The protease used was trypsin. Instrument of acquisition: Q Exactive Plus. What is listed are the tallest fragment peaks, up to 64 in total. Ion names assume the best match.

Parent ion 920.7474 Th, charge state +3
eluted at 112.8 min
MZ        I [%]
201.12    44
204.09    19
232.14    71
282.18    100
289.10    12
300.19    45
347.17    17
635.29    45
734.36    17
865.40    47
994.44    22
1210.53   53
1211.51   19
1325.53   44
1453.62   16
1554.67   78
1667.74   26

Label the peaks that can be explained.
y2 +GR 232.14, y3 +D 347.17, y5 +C(+57.02)K 635.29, y6 +V 734.36, y7 +M 865.40, y8 +E 994.44, y10 +SE 1210.53, y11 +D 1325.53, y12 +Q 1453.62, y13 +T 1554.67, y14 +L 1667.74, b2 +LS 201.12, b3 +V 300.19, b3-H2O 282.18, int. C(+57.02)Q 289.10

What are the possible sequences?
LSVLC(+57.02)QDNYLTQDSEEMVC(+57.02)KDGR (prob. 99%)

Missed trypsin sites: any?
No cut occurred after K20, so the count is 1.